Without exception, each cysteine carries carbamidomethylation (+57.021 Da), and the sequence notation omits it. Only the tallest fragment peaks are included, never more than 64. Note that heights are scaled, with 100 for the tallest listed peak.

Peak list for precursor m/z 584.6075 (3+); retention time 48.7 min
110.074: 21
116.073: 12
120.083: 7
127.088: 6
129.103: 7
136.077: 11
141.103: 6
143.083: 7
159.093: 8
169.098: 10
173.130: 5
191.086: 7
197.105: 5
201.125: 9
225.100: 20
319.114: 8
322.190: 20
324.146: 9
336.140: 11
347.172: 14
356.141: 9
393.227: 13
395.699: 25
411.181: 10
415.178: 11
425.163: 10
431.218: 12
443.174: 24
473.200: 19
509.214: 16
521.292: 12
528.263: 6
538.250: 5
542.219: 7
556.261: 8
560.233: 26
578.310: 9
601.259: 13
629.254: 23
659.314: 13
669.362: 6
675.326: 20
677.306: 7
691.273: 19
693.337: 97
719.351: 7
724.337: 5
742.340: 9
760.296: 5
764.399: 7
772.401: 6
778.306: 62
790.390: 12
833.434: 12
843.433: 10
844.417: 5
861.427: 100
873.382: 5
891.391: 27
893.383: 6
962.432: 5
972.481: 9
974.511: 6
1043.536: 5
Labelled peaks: 861.427 is b9, 693.337 is b7, 778.306 is y6, 891.391 is y7, 560.233 is y4, 395.699 is b8^2+, 443.174 is int. SMSH, 110.074 is H immonium, 225.100 is int. SH, 675.326 is b7-H2O, 322.190 is b3, 473.200 is y3, 691.273 is y5, 347.172 is b7^2+, 393.227 is b4, 833.434 is a9, 431.218 is b9^2+, 790.390 is b8, 521.292 is b5, 336.140 is y2, 411.181 is int. SHW, 169.098 is int. PA, 356.141 is int. MSH, 324.146 is int. HW, 578.310 is b6, 201.125 is int. LS, 159.093 is W immonium, 542.219 is y4-H2O, 141.103 is int. PA-CO, 974.511 is b10, 962.432 is y8, 760.296 is y6-H2O, 197.105 is int. SH-CO, 1043.536 is b11-H2O, 873.382 is y7-H2O, 173.130 is int. LS-CO
Top hit: ALHAQGDPALSMSHWM
Probability: 0.99
Other candidates: none found
Cleavages seen: 12 of 15
From protein: Protein farnesyltransferase subunit beta (FNTB, P49356)
Measured neutral mass: 1750.801 Da
Residues the ladder does not order: A1-H3, W15-M16

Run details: Species of origin: Homo sapiens. Fragmentation: HCD.